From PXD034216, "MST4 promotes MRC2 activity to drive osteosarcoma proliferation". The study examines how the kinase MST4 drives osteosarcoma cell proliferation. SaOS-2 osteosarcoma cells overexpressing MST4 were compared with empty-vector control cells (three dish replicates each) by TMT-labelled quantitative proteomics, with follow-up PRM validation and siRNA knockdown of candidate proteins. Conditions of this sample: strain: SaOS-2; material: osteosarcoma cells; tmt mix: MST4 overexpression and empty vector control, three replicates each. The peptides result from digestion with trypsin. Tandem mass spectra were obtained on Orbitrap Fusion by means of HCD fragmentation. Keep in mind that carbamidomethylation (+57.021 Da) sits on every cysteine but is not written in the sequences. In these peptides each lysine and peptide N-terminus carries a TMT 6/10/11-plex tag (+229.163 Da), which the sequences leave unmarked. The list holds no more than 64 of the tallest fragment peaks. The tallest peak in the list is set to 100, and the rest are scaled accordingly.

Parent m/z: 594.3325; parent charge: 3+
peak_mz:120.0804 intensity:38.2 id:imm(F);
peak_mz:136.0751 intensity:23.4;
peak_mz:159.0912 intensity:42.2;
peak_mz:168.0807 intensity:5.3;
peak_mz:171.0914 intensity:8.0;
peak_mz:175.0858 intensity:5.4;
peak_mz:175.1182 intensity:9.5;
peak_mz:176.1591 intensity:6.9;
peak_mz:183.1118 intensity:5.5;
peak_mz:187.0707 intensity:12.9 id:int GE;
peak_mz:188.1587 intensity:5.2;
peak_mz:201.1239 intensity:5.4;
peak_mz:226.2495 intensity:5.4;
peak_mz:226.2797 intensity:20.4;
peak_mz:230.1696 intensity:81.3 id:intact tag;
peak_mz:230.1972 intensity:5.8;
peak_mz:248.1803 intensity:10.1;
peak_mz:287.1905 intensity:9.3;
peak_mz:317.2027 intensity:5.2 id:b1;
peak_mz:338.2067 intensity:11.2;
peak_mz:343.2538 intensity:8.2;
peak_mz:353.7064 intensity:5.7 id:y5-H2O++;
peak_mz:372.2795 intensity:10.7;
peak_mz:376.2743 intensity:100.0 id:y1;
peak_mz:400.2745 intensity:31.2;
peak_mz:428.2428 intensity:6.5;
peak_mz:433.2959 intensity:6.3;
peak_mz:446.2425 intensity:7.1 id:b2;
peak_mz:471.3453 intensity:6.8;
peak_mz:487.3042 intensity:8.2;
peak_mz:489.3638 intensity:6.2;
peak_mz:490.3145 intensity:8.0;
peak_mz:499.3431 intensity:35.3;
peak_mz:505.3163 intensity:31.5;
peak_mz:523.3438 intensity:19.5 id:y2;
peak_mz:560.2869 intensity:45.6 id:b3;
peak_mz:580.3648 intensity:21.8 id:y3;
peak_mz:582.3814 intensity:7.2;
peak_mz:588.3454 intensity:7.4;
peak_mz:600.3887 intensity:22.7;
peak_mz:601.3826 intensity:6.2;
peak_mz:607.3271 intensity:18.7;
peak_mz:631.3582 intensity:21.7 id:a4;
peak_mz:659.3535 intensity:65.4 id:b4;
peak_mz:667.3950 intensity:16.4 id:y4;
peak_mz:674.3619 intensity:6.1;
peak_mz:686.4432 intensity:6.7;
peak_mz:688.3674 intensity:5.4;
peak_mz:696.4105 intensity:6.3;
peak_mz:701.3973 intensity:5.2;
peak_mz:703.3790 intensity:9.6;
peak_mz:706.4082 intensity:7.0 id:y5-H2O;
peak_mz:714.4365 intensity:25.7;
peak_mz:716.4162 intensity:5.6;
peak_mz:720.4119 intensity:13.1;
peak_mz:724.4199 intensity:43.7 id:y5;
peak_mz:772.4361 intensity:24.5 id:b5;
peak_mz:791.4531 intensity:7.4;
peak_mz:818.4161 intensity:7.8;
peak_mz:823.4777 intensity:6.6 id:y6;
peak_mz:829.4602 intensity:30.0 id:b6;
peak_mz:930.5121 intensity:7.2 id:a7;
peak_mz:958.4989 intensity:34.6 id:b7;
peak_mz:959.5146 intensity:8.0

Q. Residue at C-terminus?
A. Lysine [K].

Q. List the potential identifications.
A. SENVLGEVGSGFK
ID confidence: 99%

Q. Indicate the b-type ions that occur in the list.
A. b1, b2, b3, b4, b5, b6 and b7.